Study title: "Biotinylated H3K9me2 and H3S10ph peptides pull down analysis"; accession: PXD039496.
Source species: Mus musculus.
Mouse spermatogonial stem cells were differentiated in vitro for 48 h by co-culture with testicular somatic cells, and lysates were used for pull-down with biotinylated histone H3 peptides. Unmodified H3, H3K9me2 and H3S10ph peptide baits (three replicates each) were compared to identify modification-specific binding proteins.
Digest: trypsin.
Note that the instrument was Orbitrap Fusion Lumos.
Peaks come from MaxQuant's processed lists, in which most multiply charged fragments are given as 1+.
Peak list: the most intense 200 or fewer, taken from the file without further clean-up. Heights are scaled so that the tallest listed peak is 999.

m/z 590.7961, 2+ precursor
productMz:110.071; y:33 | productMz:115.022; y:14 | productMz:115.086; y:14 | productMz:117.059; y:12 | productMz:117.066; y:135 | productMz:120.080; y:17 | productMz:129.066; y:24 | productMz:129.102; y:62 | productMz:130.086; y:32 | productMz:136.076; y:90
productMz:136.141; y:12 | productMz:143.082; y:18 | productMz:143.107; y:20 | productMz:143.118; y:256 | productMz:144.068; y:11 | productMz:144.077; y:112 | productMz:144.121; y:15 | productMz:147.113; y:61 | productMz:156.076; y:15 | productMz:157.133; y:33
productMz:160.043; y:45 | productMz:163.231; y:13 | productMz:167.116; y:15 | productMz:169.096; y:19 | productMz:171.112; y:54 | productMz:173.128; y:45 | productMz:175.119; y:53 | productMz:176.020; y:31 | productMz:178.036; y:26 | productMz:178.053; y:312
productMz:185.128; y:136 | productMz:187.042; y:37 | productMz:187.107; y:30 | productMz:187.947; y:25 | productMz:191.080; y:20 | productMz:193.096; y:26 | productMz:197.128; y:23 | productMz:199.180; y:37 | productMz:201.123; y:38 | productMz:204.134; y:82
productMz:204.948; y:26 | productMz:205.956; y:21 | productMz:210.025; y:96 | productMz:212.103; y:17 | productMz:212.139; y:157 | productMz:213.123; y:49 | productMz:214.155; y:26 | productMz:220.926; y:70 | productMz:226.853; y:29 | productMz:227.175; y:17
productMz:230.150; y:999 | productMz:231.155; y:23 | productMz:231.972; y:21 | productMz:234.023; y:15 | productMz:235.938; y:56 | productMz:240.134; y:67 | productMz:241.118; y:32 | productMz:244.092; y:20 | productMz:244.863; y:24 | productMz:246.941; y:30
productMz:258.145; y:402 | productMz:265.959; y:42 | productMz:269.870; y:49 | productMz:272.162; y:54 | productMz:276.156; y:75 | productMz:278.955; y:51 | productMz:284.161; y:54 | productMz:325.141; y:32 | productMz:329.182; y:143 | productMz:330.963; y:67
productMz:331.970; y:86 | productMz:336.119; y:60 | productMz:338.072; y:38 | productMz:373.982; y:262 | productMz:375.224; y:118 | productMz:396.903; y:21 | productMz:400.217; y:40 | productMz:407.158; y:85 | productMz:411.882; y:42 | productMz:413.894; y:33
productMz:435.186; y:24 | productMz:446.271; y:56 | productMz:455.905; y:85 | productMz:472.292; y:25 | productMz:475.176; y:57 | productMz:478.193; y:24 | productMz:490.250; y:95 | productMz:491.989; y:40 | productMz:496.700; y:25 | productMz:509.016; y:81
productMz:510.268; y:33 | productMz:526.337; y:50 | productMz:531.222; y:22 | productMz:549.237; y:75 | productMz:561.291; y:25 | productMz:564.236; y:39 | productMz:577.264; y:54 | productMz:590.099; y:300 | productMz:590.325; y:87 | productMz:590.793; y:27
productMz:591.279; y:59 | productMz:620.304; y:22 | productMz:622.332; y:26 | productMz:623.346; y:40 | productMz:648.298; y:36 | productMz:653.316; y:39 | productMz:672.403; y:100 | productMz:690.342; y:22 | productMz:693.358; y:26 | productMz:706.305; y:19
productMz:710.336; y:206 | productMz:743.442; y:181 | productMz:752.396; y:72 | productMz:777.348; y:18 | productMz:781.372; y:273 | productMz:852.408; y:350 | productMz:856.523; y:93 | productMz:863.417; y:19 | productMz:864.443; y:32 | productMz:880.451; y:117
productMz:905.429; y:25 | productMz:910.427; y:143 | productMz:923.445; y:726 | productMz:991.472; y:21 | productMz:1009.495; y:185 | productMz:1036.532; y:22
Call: (+57.02)-SLAAAGYDVEK (80%) or other (20%)
Precursor neutral mass: 1179.578 Da
Fragment annotation: 115.086 is int. AA-CO, 117.066 is a1, 129.066 is int. AG, 129.102 is y1-H2O, 130.086 is y1-NH3, 136.076 is immonium Y, 143.082 is int. AA, 147.113 is y1, 157.133 is int. LA-CO, 185.128 is int. LA, 230.150 is a2, 231.155 is a2 13C, 240.134 is b2-H2O, 258.145 is b2, 276.156 is y2, 329.182 is b3, 336.119 is int. GYD, 375.224 is y3, 400.217 is b4, 407.158 is int. AGYD, 435.186 is int. GYDV, 490.250 is y4, 510.268 is b6-H2O, 590.793 is precursor(2+), 653.316 is y5, 710.336 is y6, 781.372 is y7, 852.408 is y8, 905.429 is b9, 923.445 is y9, 1036.532 is y10